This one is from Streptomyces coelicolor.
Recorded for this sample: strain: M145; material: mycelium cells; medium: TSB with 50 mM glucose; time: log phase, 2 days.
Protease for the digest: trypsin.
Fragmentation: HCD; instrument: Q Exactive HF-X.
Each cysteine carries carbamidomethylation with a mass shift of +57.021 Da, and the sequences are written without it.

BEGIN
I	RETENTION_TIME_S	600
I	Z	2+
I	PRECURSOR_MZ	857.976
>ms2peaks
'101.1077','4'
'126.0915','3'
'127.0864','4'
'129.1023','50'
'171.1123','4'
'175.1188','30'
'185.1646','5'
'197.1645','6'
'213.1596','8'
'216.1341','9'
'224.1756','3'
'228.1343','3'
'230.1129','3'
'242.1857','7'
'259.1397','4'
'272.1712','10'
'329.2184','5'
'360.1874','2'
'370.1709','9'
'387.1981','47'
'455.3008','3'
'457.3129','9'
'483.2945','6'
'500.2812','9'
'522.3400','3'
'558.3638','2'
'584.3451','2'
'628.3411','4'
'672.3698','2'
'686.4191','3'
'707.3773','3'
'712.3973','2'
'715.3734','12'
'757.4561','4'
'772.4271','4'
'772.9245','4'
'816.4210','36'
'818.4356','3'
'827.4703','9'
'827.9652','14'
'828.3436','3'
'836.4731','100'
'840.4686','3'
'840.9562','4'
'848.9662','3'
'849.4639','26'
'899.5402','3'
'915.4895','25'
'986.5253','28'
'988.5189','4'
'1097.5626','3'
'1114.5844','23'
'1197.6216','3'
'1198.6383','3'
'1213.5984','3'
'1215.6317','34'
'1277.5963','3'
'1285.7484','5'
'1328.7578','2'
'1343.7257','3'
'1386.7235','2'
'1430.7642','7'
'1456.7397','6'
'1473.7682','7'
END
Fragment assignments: 175.1188: y1 +R | 387.1981: y3 +PD | 500.2812: y4 +I | 628.3411: y5 +Q | 715.3734: y6 +S | 816.4210: y7 +T | 915.4895: y8 +V | 986.5253: y9 +A | 1114.5844: y10 +Q | 1215.6317: y11 +T | 1386.7235: y12 +K[Carbamyl] | 1473.7682: y13 +S | 242.1857: b2 +KI | 329.2184: b3 +S | 1328.7578: b12 | 370.1709: y3-NH3 | 1097.5626: y10-NH3 | 1197.6216: y11-H2O | 1456.7397: y13-NH3 | 224.1756: b2-H2O | 483.2945: b4-NH3 | 584.3451: b5-NH3 | 712.3973: b6-NH3 | 1198.6383: b11-NH3 | 101.1077: a1 | 848.9662: parent-H2O++ | 849.4639: parent-NH3++ | 171.1123: AV internal | 230.1129: TQ internal | 259.1397: SK[Carbamyl] internal | 360.1874: SK[Carbamyl]T internal
Peptide call: KISK[Carbamyl]TQAVTSQIPDR
Est. probability: 0.90
Theoretical neutral mass: 1713.9373 Da | Explained intensity: 54% | Bond coverage: 12 of 14 | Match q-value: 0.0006 | Protein: Myo-inositol-1-phosphate synthase GAPDH-like domain-containing protein (SCO3899, Q9X8T5) | Residues: 237-251 | Precursor neutral mass: 1713.937 Da